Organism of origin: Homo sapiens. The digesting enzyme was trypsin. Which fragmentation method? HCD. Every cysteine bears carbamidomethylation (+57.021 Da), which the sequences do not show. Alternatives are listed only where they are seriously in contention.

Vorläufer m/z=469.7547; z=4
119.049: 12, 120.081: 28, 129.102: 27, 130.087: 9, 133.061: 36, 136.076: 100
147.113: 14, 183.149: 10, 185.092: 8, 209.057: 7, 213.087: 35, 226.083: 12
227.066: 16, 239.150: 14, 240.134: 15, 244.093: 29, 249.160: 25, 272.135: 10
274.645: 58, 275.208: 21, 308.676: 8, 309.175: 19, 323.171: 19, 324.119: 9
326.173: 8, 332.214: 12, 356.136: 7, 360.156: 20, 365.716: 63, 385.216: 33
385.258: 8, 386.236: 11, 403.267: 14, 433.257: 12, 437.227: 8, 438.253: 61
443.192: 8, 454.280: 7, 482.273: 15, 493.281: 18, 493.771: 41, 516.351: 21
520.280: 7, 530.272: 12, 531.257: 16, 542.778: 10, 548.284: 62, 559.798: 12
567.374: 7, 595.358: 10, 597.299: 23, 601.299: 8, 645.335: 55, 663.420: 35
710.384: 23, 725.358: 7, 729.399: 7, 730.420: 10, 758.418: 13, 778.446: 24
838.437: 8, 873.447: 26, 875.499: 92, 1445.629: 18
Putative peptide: YLRDPLDQPDFLQKK, probability 99%
Modified residues: none; Molecular formula: C86H134N22O25; Monoisotopic mass: 1874.9890 Da; Matched intensity: 74%; Bonds covered: 12 of 14; Organism: Homo sapiens; Neutral mass: 1874.990 Da; Order taken from the database: Y1-R3
Peak assignments: 120.081 is F immonium; 129.102 is y1-18; 130.087 is y1-17; 136.076 is Y immonium; 147.113 is y1; 185.092 is int(DP-28); 213.087 is int(DP); 244.093 is int(DQ); 249.160 is a2; 272.135 is int(RD); 274.645 is b4^2; 275.208 is y2; 323.171 is b5^2; 326.173 is int(DPL); 332.214 is y5^2; 360.156 is int(PDF); 385.216 is int(LRD); 385.258 is y3-18; 386.236 is y3-17; 403.267 is y3; 433.257 is b3; 437.227 is b7^2; 438.253 is y7^2; 482.273 is int(LRDP); 493.281 is y8-18^2; 493.771 is y8-17^2; 516.351 is y4; 530.272 is b4-18; 531.257 is b4-17; 548.284 is b4; 559.798 is y9^2; 601.299 is int(PDFLQ); 645.335 is b5; 663.420 is y5; 730.420 is a6; 758.418 is b6; 778.446 is y6; 873.447 is b7; 875.499 is y7